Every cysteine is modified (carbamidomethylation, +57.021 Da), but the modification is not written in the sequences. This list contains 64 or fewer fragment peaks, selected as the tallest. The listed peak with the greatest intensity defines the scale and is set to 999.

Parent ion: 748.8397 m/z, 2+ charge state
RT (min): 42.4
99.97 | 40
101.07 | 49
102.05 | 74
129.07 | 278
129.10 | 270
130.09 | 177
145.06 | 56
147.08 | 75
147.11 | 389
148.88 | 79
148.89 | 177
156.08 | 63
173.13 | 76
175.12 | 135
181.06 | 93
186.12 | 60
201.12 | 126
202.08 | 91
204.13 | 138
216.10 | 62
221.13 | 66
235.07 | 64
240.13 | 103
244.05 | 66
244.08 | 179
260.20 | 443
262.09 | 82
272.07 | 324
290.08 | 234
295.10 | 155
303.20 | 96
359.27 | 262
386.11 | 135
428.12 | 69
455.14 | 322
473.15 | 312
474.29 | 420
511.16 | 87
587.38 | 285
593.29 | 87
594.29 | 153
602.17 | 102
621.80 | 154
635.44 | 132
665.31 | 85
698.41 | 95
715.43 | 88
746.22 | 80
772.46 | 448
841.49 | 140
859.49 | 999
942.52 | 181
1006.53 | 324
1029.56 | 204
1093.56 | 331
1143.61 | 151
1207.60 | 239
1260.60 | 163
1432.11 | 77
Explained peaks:
ion	m/z
imm(Q)	101.07
a1	102.05
y1-18	129.10
y1-17	130.09
int(SG)	145.06
y1	147.11
int(NS)	202.08
y2	260.20
a2	262.09
b2-18	272.07
b2	290.08
y3	359.27
b3-18	386.11
b4-18	473.15
y4	474.29
y5	587.38
y6-17	698.41
y6	715.43
y7	772.46
y8-18	841.49
y8	859.49
y9-64	942.52
y9	1006.53
y10-64	1029.56
y10	1093.56
y11	1207.60
Top hit: ECNSM[Oxidation]SGQLDVLK
Conf.: 99%
Modified residues: oxidation on M5; Chemical formula: C59H101N17O24S2; Error: +0.1 ppm; Bonds covered: 11 of 12; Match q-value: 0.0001; Precursor neutral mass: 1495.665 Da; Residues whose order the peaks leave open: E1-C2

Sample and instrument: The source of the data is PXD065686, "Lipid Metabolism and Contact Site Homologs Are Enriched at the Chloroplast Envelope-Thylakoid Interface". Sample organism: Lathyrus oleraceus. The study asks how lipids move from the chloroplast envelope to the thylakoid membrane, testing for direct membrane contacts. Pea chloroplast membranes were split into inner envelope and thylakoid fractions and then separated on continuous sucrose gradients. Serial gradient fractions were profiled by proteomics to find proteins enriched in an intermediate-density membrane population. Experimental condition: material: chloroplast membrane fraction; extract: sucrose gradient membrane fraction, in-gel tryptic digest. The peptides result from digestion with trypsin. Instrument used: Orbitrap Eclipse.